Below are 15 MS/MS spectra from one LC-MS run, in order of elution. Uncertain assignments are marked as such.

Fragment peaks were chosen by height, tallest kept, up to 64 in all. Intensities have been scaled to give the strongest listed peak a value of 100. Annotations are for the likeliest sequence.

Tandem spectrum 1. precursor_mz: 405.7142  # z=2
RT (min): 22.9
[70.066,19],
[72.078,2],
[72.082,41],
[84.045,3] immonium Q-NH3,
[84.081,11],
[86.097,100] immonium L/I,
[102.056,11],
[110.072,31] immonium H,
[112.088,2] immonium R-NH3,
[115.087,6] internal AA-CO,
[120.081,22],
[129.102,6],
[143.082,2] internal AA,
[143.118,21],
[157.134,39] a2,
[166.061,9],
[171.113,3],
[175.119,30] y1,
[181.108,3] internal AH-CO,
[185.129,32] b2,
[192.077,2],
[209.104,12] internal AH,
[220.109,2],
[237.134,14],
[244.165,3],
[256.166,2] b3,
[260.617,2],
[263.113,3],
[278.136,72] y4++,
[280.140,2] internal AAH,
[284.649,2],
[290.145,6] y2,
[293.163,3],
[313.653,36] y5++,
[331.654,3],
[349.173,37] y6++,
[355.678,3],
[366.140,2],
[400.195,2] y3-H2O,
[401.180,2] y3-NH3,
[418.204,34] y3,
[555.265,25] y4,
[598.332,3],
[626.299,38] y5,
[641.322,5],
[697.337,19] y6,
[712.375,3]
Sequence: IAAHQDR
Confidence: 50%
Competing matches: LAAHQDR (confidence 50%)

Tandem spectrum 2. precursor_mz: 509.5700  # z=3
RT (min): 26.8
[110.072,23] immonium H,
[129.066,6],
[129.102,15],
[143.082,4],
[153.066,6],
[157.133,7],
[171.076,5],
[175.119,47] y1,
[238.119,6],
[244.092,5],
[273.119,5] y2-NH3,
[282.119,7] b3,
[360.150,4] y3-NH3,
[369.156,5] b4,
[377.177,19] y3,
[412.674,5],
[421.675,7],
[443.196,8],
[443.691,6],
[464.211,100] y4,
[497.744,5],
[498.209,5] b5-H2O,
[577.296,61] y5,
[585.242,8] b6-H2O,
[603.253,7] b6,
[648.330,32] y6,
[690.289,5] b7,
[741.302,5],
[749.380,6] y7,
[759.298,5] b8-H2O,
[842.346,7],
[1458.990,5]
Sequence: SGHSFSSSTALSSDR picked at isotope +1
Confidence: 99%
Competing matches: nothing close
Cleavages seen: 10 of 14

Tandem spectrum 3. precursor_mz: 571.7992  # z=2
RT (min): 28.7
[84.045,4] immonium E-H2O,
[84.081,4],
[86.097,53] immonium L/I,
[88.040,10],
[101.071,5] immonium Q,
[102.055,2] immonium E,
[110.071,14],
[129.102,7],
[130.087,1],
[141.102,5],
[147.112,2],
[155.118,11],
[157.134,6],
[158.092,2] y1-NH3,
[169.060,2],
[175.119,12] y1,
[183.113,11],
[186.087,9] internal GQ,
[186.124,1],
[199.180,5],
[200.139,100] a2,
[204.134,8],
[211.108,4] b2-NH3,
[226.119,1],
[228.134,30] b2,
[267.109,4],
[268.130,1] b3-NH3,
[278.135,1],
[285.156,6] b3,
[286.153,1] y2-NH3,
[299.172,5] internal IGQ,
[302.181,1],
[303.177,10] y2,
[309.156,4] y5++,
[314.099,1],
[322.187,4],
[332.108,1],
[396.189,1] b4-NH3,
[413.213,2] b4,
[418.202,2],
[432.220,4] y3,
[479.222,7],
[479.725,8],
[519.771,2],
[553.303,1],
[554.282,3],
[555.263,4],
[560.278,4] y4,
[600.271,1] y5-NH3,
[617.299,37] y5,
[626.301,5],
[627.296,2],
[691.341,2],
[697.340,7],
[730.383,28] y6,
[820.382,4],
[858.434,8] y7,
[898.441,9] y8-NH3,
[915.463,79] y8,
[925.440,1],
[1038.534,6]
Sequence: NIGQLGQEQR
Confidence: 99%
Competing matches: nothing close
Error: -0.1 ppm; Cleavages seen: 8 of 9; Termini: one end was not made by the enzyme

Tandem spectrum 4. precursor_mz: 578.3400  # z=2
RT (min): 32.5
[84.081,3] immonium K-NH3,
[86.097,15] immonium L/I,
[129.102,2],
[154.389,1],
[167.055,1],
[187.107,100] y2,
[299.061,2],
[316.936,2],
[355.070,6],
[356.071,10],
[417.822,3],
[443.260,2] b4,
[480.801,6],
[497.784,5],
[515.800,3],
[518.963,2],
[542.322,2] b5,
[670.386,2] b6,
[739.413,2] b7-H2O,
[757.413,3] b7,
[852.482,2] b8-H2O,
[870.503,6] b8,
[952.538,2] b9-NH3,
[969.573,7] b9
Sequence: KISNVQSIVPA
Confidence: 99%
Competing matches: nothing close
Error: -0.4 ppm; Cleavages seen: 6 of 10; Termini: one end was not made by the enzyme

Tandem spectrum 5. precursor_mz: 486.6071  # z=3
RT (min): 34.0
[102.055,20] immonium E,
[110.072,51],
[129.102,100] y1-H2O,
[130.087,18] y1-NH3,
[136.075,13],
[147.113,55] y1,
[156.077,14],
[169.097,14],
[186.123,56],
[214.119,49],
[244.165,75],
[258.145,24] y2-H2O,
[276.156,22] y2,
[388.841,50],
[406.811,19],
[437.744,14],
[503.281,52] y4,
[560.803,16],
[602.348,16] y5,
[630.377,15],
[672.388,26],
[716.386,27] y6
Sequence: KLIEEQNVNLEK picked at isotope +1
Confidence: 90%
Competing matches: nothing close
Cleavages seen: 5 of 11

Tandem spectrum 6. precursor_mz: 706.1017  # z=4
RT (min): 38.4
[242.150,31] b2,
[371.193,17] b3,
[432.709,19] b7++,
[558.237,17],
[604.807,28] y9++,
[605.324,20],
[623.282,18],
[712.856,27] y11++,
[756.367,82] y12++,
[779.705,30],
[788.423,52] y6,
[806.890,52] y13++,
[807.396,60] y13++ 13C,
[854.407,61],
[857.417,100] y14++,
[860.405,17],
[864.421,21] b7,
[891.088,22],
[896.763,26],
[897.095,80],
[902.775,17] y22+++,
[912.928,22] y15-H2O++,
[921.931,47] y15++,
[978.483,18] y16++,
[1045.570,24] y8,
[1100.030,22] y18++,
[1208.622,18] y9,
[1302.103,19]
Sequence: IQEIHDQLETTSSEYEKEKLNER picked at isotope +2
Confidence: 99%
Competing matches: nothing close
Cleavages seen: 13 of 22

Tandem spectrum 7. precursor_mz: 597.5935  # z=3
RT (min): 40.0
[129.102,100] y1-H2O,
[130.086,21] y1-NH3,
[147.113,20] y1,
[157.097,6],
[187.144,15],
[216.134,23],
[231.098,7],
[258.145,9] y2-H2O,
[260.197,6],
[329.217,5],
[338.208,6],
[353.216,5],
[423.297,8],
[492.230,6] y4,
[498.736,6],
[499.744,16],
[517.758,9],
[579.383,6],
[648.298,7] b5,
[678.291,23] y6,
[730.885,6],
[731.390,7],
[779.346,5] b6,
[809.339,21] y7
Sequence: KQEDFMTTMDASEEK picked at isotope +1
Confidence: 90%
Competing matches: nothing close
Cleavages seen: 6 of 14

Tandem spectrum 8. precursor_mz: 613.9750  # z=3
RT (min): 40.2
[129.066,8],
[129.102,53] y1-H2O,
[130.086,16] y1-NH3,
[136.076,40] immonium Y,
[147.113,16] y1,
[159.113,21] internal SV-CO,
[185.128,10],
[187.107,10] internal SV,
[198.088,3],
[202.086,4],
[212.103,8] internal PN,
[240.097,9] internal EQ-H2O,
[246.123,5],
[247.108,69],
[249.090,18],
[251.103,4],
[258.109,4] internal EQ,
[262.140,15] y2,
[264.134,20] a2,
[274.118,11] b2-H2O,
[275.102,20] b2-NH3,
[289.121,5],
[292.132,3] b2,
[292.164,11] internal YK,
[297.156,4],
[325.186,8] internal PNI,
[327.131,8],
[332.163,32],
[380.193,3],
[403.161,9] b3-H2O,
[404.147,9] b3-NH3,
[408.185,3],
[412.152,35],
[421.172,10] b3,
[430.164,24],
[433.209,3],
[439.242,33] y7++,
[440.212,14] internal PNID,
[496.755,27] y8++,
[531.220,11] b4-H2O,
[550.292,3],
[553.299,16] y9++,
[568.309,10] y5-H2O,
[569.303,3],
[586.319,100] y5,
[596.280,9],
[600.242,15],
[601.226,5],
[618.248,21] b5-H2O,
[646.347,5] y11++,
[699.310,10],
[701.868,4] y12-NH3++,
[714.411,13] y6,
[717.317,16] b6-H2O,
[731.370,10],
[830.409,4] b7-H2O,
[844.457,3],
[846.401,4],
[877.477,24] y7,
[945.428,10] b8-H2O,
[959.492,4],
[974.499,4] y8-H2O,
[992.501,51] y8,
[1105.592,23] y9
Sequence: QYEQSVIN(+0.98)YKPNIDK
Confidence: 99%
Competing matches: nothing close
Error: -1.0 ppm; Cleavages seen: 10 of 14

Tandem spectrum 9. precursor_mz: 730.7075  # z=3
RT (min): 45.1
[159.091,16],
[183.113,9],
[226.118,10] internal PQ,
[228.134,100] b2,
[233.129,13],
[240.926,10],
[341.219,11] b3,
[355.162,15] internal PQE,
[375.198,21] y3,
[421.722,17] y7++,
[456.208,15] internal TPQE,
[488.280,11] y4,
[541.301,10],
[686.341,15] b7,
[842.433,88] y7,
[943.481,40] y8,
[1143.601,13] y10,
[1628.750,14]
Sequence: INISGSNPYTSITPQEINNK
Confidence: 90%
Competing matches: nothing close
Error: +1.9 ppm; Cleavages seen: 8 of 19; Termini: one end was not made by the enzyme

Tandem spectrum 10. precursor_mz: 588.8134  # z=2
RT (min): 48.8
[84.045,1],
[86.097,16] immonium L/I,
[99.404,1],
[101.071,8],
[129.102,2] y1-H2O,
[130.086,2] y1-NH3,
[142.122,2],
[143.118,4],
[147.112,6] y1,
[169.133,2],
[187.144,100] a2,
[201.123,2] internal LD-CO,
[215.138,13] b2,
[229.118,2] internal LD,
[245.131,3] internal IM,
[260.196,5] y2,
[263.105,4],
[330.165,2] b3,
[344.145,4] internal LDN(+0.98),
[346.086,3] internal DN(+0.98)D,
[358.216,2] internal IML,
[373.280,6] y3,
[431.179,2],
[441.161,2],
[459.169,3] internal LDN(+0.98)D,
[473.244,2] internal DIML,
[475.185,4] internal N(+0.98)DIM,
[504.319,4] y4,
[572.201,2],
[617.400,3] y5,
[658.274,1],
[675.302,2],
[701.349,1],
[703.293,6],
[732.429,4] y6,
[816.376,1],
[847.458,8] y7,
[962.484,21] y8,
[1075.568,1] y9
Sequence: TLDN(+0.98)DIMLIK
Confidence: 95%
Competing matches: nothing close
Error: +1.2 ppm; Cleavages seen: 9 of 9

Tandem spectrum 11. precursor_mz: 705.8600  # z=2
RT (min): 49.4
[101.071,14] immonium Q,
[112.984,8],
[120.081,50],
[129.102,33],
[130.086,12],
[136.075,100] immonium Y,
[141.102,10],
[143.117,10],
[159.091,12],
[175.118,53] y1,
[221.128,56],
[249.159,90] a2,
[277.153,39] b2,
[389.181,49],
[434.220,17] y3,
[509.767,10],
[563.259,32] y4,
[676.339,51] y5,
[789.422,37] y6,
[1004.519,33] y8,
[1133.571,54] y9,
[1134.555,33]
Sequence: LYESQILEMQR picked at isotope +1
Confidence: 99%
Competing matches: nothing close
Cleavages seen: 7 of 10

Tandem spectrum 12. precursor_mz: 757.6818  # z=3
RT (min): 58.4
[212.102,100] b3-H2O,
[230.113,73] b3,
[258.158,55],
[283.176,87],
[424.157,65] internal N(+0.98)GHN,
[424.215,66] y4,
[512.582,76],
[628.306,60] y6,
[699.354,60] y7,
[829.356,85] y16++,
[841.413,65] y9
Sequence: AGTVWVN(+0.98)GHNMFDAAAGFGGYK
Confidence: 70%
Competing matches: AGTVWVNGHN(+0.98)MFDAAAGFGGYK (confidence 15%)

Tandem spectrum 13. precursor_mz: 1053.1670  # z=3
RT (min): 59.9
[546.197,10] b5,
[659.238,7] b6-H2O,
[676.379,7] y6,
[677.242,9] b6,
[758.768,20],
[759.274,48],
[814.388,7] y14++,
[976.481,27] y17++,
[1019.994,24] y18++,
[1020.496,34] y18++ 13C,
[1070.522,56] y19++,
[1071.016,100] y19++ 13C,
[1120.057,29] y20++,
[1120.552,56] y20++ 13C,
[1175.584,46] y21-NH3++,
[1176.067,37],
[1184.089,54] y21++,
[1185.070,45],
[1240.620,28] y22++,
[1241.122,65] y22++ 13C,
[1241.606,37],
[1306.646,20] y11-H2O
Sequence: AEEDTMIQVTSPVQSSEEESFRPGSLFR picked at isotope +1
Confidence: 90%
Competing matches: nothing close
Cleavages seen: 9 of 27

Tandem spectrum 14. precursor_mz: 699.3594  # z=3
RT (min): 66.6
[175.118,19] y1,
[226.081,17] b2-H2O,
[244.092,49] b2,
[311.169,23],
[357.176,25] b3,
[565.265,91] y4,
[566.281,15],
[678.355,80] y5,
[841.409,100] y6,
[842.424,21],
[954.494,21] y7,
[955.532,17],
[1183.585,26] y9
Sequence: ENIIAVATTN(+0.98)NLYIFQDR
Confidence: 45%
Competing matches: ENIIAVATTNN(+0.98)LYIFQDR (confidence 45%)

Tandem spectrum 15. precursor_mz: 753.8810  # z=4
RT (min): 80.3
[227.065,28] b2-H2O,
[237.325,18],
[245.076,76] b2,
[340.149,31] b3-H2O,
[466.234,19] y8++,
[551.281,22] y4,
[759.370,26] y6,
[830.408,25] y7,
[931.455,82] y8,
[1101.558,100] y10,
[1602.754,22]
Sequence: EDLQDTFIVHTIEEIQGLTAAHEQFK
Confidence: 60%
Competing matches: nothing close

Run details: The biological source of the sample is Xenopus laevis. The study asks which phosphatase dephosphorylates Arpp19 at serine 109 to release Xenopus oocytes from prophase arrest in response to progesterone, and identifies PP2A-B55δ. Proteomic analysis by LC-MS/MS was used in support of this work. Proteins trypsin-digested overnight, desalted on ZipTip C18; nanoLC (50 cm PepMap C18, 98 min gradient) on Q Exactive Plus, full scan 70,000 resolution, HCD Top20 data-dependent MS/MS. Peptides were generated by digestion with trypsin. MS used: Q Exactive Plus.